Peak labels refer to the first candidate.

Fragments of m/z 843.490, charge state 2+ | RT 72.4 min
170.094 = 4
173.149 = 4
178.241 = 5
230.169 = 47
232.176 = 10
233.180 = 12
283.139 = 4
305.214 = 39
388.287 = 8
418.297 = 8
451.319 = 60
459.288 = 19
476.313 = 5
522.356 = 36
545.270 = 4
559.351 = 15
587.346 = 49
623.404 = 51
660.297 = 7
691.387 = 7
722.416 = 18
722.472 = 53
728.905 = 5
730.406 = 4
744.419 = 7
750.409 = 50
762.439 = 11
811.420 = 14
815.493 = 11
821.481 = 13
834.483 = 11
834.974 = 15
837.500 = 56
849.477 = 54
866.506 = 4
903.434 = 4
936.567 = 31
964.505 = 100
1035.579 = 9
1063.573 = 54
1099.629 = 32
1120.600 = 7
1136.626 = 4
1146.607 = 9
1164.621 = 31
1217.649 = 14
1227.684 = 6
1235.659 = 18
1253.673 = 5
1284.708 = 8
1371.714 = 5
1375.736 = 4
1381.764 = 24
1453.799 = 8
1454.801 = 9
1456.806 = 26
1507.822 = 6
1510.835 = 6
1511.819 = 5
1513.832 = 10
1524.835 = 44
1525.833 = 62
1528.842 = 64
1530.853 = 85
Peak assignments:
305.214: intact tag
451.319: y1
459.288: b2
522.356: y2
559.351: a3
587.346: b3
623.404: y3
722.416: a4
722.472: y4
750.409: b4
821.481: a5
834.483: parent-H2O^2
834.974: parent-NH3^2
837.500: y5
849.477: b5
936.567: y6
964.505: b6
1035.579: a7
1063.573: b7
1099.629: y7
1136.626: a8
1146.607: b8-H2O
1164.621: b8
1217.649: b9-H2O
1227.684: y8
1235.659: b9
1284.708: y9
Matches: {"(+304.21)-PGQYVDVTAK(+304.21)": "99%"}
Elemental formula: C64[13C]14H126N14[15N]4O22; Calculated monoisotopic mass: 1684.9645 Da; Bond coverage: 9 of 9; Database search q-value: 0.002; Measured neutral mass: 1684.965 Da

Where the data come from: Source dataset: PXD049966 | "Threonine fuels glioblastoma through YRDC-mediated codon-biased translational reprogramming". The sample analysed here came from Homo sapiens. The sample: strain: GSC456; material: glioblastoma stem cells; health: glioblastoma; fraction: 04. Proteins were digested with trypsin. Fragmentation was carried out by HCD, with Orbitrap Fusion Lumos as the instrument.